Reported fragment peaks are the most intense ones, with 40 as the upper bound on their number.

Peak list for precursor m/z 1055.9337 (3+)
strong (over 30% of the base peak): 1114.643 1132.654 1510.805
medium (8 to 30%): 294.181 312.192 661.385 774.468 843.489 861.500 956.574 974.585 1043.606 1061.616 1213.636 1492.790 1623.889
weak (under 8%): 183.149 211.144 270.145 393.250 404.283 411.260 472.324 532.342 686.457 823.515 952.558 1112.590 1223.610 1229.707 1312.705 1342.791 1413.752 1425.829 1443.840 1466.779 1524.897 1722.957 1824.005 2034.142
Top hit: [+304.2071]-VQELSLSAPLTVLPTVTC[+57.0215]EHTIAILR - high, 99%
Modifications: a TMTpro tag on the N-terminus and carbamidomethylation on C18
Formula: C135[13C]7H242N34[15N]2O42S
Precursor error: -0.3 ppm
Explained intensity: 97%
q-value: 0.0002
Protein match: Cystathionine beta-synthase (Cbs, P32232)
Location: 410-435
Measured neutral mass: 3164.779 Da
Ion assignments: 183.149 internal PL-CO | 211.144 internal PL | 294.181 internal PLT-H2O | 312.192 internal PLT | 404.283 b1 | 411.260 internal PLTV | 472.324 y4 | 532.342 b2 | 661.385 b3 | 686.457 y6 | 774.468 b4 | 823.515 y7 | 843.489 b5-H2O | 861.500 b5 | 952.558 y8 | 956.574 b6-H2O | 974.585 b6 | 1043.606 b7-H2O | 1061.616 b7 | 1112.590 y9 | 1114.643 b8-H2O | 1132.654 b8 | 1213.636 y10 | 1229.707 b9 | 1312.705 y11 | 1342.791 b10 | 1413.752 y12 | 1425.829 b11-H2O | 1443.840 b11 | 1492.790 y13-H2O | 1510.805 y13 | 1524.897 b12-H2O | 1623.889 y14 | 1722.957 y15 | 1824.005 y16 | 2034.142 y18

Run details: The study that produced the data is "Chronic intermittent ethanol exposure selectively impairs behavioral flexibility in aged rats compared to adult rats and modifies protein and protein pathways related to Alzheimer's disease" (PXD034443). Taxon: Rattus norvegicus. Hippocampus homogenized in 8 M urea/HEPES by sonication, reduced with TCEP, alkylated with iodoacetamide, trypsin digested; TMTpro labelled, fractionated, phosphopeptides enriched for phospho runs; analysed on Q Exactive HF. enzyme=trypsin. Spectrometer: Q Exactive HF.